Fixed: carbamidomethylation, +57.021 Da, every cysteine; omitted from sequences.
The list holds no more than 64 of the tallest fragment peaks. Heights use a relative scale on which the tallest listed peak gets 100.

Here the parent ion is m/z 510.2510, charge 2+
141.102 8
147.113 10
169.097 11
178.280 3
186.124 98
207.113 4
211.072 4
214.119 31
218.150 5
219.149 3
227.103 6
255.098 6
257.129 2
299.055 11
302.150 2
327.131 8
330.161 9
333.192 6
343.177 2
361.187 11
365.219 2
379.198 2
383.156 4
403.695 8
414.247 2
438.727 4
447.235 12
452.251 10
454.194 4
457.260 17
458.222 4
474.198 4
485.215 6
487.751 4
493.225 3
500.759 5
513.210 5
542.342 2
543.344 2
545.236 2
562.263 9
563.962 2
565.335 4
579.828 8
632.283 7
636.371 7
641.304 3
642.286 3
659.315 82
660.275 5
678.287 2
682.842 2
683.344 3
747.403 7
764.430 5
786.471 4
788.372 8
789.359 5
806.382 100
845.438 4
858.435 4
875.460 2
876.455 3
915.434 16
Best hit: NVFPDNWK
Reliability: 0.99
Next best: nothing close
Modifications: none
Molecular formula: C48H66N12O13
Precursor mass error: +0.2 ppm
Bond coverage: 6 of 7
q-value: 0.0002
From protein: Serine/threonine-protein kinase 3 (STK3, Q13188)
Observed mass: 1018.487 Da
Interpreted peaks: y1 (147.113) | a2 (186.124) | b2 (214.119) | internal PDN (327.131) | y5^2 (330.161) | y2 (333.192) | b3-H2O (343.177) | b3 (361.187) | y6^2 (403.695) | y3 (447.235) | internal FPDN (474.198) | internal PDNW (513.210) | y4-NH3 (545.236) | y4 (562.263) | y5-H2O (641.304) | y5-NH3 (642.286) | y5 (659.315) | y6-H2O (788.372) | y6-NH3 (789.359) | y6 (806.382)

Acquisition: Species in the dataset: Homo sapiens and Mus musculus. Conditions of this sample: genotype: JMJD5 catalytically dead mutant. Proteolysis: trypsin. The fragmentation method was HCD, and the measurements were made on Orbitrap Fusion Lumos.